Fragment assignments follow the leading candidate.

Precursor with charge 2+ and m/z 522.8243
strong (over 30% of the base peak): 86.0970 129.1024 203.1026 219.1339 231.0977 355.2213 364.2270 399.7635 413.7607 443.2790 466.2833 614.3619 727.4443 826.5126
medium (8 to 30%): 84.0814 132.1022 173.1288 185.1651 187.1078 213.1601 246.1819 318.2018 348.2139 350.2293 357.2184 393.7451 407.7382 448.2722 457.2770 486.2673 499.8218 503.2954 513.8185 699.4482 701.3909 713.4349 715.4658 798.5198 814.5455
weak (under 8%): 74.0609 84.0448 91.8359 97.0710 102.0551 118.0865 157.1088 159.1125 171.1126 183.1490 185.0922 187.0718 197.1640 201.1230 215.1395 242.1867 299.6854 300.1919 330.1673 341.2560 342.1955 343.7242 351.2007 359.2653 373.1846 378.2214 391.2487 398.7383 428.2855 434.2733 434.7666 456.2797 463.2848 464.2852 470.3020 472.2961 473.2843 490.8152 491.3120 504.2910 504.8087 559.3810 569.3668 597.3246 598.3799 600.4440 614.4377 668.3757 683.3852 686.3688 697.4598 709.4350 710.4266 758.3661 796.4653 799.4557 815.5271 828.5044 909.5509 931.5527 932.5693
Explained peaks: E-18 immonium at 84.0448 | K-17 immonium at 84.0814 | L/I immonium at 86.0970 | E immonium at 102.0551 | y(1) at 132.1022 | int(VS-28) at 159.1125 | int(LV-28) at 185.1651 | int(VS) at 187.1078 | y(2)-18 at 201.1230 | int(LV) at 213.1601 | y(2) at 219.1339 | int(IK) at 242.1867 | y(3)-18 at 300.1919 | y(3) at 318.2018 | int(ESI) at 330.1673 | int(KLV) at 341.2560 | b(6)-18^2 at 355.2213 | b(6)^2 at 364.2270 | b(3) at 373.1846 | b(7)^2 at 413.7607 | int(KLVS) at 428.2855 | b(8)-18^2 at 448.2722 | b(8)^2 at 457.2770 | b(4) at 486.2673 | precursor-18^2 at 513.8185 | y(5) at 559.3810 | b(5) at 614.3619 | a(6) at 699.4482 | b(6)-18 at 709.4350 | b(6)-17 at 710.4266 | b(6) at 727.4443 | a(7) at 798.5198 | b(7) at 826.5126
Ranking:
1. RESIKLVSI - 99%
Calculated mass: 1043.6339 Da
Backbone bonds with an ion: 6 of 8
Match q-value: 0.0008

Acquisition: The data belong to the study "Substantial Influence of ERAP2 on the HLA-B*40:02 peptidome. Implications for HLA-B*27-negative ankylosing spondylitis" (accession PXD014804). The sample was obtained from Homo sapiens. Experimental condition: strain: HMy2.C1R transfected with HLA-B*40:02; material: B lymphoblastoid cells; extract: HLA class I-bound peptides (W6/32 immunoaffinity, acid elution). The analysis was done without digesting the sample with a protease. The mass spectrometer used was Q Exactive, with HCD as the fragmentation method.